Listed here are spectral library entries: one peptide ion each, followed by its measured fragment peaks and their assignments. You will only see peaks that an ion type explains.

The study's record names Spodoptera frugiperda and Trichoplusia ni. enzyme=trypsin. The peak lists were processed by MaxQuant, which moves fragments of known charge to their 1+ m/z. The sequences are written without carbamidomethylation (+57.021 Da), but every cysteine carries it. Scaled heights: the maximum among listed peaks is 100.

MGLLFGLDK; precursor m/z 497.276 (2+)
-----
120.08	89.5 "imm(F)"
129.10	48.8 "y1-H2O"
130.09	25.4 "y1-NH3"
143.12	21.2 "internal GL-CO"
147.11	55.8 "y1"
161.07	18.3 "a2"
171.11	14.8 "internal GL"
189.07	99.7 "b2"
199.18	23.6 "internal LL-CO"
201.12	15.7 "internal LD-CO"
205.10	13.0 "internal FG"
227.18	11.2 "internal LL"
229.12	10.8 "internal LD"
233.17	18.4 "internal LF-CO"
244.13	14.9 "y2-H2O"
245.11	5.8 "y2-NH3"
261.16	21.4 "internal LF"
262.14	82.0 "y2"
284.20	22.8 "internal GLL"
286.14	13.0 "internal GLD"
302.15	56.8 "b3"
318.18	35.7 "internal LFG"
375.23	18.7 "y3"
431.27	5.8 "internal GLLF"
432.25	64.0 "y4"
561.30	5.1 "y5-H2O"
579.31	100.0 "y5"
692.40	64.3 "y6"
805.48	18.4 "y7"
862.50	64.4 "y8"
-----
Certainty: near certain